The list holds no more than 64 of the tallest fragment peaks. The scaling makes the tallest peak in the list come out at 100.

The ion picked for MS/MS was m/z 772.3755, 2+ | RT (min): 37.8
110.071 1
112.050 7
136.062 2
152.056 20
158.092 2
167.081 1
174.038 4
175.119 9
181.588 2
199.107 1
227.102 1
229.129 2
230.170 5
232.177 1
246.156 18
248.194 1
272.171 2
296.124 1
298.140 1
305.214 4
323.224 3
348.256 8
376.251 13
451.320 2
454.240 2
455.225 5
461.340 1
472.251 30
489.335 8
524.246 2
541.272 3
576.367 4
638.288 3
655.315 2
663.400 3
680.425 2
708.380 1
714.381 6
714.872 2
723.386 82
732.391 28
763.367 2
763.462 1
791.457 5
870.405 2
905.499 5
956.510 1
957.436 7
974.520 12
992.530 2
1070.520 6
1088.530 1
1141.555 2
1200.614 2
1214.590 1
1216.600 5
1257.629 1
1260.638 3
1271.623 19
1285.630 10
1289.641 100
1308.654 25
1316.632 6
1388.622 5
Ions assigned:
  175.12 y1
  246.16 y2
  472.25 y4
  376.25 b1
  489.34 b2
  576.37 b3
  663.40 b4
  791.46 b5
  905.50 b6
  158.09 y1-NH3
  229.13 y2-NH3
  454.24 y4-H2O
  455.23 y4-NH3
  541.27 y5-H3PO4
  655.32 y6-H3PO4
  870.41 y8-H3PO4
  957.44 y9-H3PO4
  1070.52 y10-H3PO4
  974.52 b7-H3PO4
  1200.61 b9-H3PO4
  348.26 a1
  461.34 a2
  763.46 a5
  723.39 prec-H3PO4^2
  763.37 prec-H2O^2
  199.11 int(PE-CO)
  227.10 int(PE)
  298.14 int(PEA)
  305.21 tag ion
Sequences that fit:
1) [TMTpro]-AISSQNS[Phospho]PEAR: very strong, 99%
Mass error: +0.0 ppm | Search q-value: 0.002 | Protein match: Transcription elongation factor A protein 1 (Tcea1, P10711) | Location: 94-104 | Species: Mus musculus | Measured neutral mass: 1542.736 Da

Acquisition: The sample derives from Mus musculus. Sample details: material: chondrocytes; extract: phosphopeptide enriched (Fe-NTA); fraction: 02. The protease used was trypsin. Which instrument? Orbitrap Fusion Lumos.